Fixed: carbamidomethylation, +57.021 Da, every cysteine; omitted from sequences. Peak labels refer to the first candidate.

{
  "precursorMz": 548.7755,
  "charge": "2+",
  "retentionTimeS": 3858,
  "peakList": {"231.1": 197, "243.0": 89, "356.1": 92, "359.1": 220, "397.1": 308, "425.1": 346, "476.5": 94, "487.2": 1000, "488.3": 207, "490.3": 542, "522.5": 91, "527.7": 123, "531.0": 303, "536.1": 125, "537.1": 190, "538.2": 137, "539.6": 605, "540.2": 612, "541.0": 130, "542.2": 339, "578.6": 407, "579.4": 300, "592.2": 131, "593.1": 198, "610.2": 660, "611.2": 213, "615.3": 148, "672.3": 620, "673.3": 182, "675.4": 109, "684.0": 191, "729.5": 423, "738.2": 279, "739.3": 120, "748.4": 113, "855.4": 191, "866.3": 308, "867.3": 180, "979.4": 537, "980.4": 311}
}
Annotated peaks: 487.2 [y6], 610.2 [b6], 672.3 [y8], 539.6 [prec-H2O++], 979.4 [b11], 425.1 [b4], 980.4 [b11 iso1], 397.1 [a4], 866.3 [b10], 738.2 [b8], 359.1 [y4], 611.2 [b6 iso1], 488.3 [y6 iso1], 593.1 [b6-NH3], 231.1 [y2], 673.3 [y8 iso1], 867.3 [b10 iso1], 615.3 [y7], 592.2 [b6-H2O], 739.3 [b8 iso1]
Top hit: GFGYGQGAGALV
Certainty: very high
PTMs: none | Mass error: +1.4 ppm | Bond coverage: 6 of 11 | Residues the ladder does not order: G1-Y4, G7-A8, G9-A10

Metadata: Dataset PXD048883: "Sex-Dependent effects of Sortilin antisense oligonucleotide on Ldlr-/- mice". Source species: Mus musculus. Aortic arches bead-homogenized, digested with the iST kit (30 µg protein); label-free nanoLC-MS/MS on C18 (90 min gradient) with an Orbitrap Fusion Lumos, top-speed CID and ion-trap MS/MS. Experimental condition: material: aortic arch; genotype: Ldlr knockout; medium: high-fat diet; time: 15 weeks of treatment; treatment: control antisense oligonucleotide (ASO-CT). Protease: trypsin. Run on Orbitrap Fusion Lumos, fragmented with CID. Low-resolution MS/MS; allow 0.5 m/z on fragment masses.